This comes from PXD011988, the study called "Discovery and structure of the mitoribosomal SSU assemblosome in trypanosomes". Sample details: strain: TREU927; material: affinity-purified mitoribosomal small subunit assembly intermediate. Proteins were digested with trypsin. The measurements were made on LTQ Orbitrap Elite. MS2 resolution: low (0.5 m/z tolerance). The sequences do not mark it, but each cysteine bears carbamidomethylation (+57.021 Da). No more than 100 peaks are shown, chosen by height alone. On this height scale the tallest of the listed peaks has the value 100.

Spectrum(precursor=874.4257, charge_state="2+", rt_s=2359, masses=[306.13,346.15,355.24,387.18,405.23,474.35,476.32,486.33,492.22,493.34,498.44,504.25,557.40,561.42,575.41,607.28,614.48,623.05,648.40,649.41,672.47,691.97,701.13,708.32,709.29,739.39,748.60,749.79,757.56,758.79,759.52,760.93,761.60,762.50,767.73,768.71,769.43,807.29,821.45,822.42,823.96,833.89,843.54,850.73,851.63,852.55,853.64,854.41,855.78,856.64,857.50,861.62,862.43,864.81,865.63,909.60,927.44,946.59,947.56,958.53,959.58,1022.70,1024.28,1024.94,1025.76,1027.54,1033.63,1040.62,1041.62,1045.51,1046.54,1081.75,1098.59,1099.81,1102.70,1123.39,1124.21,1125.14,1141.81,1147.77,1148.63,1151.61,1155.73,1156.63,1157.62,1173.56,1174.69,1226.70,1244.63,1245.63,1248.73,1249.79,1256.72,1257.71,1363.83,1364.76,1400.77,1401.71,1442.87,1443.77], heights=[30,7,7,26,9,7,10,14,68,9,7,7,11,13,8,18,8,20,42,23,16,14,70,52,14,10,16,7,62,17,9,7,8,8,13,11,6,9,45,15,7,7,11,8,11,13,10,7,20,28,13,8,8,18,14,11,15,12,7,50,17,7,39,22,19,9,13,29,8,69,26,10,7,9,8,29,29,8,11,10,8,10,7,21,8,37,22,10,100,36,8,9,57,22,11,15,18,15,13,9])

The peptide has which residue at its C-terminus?
Residue: arginine (R).

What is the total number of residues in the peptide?
16 amino acid residues.

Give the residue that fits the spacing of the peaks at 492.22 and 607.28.
Here the gap is 115.06, a match for aspartate (D) with its residue mass of 115.03.

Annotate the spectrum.
306.13 y2 +MR, 492.22 y4 +GE, 607.28 y5 +D, 708.32 y6 +T, 821.45 y7 +L, 958.53 y8 +H, 1045.51 y9 +S, 1173.56 y10 +Q, 1244.63 y11 +A, 623.05 y11++, 672.47 y12++ +V, 1400.77 y13 +G, 701.13 y13++, 757.56 y14++ +L, 405.23 b4, 504.25 b5 +V, 575.41 b6 +A, 927.44 b9 +QSH, 1040.62 b10 +L, 1256.72 b12 +TD, 1442.87 b14 +GE, 474.35 y4-H2O, 1027.54 y9-H2O, 387.18 b4-H2O, 486.33 b5-H2O, 557.40 b6-H2O, 909.60 b9-H2O, 1022.70 b10-H2O, 476.32 a5, 493.34 y4 isotope, 709.29 y6 isotope, 822.42 y7 isotope, 959.58 y8 isotope, 1041.62 b10 isotope, 1046.54 y9 isotope, 1174.69 y10 isotope, 1245.63 y11 isotope, 1257.71 b12 isotope, 1401.71 y13 isotope, 1443.77 b14 isotope

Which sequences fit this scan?
SFLGVAQSHLTDGEMR
Confidence: 99%

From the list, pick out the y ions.
y2, y4, y5, y6, y7, y8, y9, y10, y11, y12, y13 and y14.

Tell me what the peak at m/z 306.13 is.
At m/z 306.13 the ion is y2, which denotes the last 2 residues (MR), charge 1+.

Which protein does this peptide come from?
RNA-editing substrate-binding complex 6 protein domain-containing protein (Tb11.02.5390, Q384R6), residues 149 to 164.